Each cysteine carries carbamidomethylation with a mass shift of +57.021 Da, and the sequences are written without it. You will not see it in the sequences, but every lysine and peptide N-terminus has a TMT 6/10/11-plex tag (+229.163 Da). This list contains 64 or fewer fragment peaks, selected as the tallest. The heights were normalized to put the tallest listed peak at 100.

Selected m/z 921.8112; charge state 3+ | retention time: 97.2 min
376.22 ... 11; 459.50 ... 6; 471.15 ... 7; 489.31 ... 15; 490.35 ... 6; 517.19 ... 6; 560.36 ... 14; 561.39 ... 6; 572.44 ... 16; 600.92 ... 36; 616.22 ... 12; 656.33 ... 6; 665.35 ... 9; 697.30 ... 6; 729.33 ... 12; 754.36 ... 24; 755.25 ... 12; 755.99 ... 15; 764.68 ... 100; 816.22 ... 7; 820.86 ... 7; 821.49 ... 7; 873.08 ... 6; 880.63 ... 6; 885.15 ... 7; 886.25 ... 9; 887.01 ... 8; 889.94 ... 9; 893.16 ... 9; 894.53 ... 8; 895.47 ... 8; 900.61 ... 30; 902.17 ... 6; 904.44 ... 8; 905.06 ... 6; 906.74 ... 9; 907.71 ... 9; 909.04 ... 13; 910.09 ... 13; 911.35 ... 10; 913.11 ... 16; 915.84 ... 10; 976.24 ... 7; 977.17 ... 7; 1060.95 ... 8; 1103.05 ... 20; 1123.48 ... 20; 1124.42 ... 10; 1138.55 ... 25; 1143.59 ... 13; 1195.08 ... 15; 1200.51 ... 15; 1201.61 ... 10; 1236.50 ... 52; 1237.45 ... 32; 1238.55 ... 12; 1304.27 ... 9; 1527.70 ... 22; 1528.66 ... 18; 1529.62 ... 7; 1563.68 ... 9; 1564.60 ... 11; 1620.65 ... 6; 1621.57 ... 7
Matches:
1. NSGQISCFLPTEGPEYGHALK [firm, 99%]
Molecular formula: C117[13C]8H193N29[15N]2O37S | Calculated mass: 2762.4103 Da | Error: +0.5 ppm | Intensity explained: 62% | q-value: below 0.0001 | Protein match: Activating signal cointegrator 1 complex subunit 3 (Ascc3, E9PZJ8) | Protein positions: 742-762 | Taxon: Mus musculus
Peak assignments: 764.68 y12++, 1236.50 b9+, 600.92 y9++, 1237.45 b9+ M+1, 754.36 y5+, 1527.70 y12+, 1123.48 b8+, 1528.66 y12+ M+1, 572.44 y8++, 1200.51 y9+, 489.31 y2+, 560.36 y3+, 1143.59 y8+, 729.33 b5+, 755.25 y5+ M+1, 616.22 b4+, 1564.60 b12+ M+1, 376.22 y1+, 1124.42 b8+ M+1, 1201.61 y9+ M+1, 915.84 prec-H2O+++, 665.35 y10++, 1563.68 b12+, 894.53 y14++, 471.15 b3-NH3+, 820.86 y13++, 816.22 b6+, 656.33 y10-H2O++, 697.30 y4+, 490.35 y2+ M+1, 1620.65 b13+, 561.39 y3+ M+1

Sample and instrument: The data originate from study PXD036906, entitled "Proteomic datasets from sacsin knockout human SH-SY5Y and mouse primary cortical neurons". The material is from Mus musculus. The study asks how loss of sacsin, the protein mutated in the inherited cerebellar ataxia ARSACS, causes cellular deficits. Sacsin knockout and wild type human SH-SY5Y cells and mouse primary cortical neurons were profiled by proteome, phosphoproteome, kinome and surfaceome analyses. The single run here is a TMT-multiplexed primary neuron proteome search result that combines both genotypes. For digestion, trypsin was used. The fragments were produced by CID. Fragment tolerance: 0.5 m/z.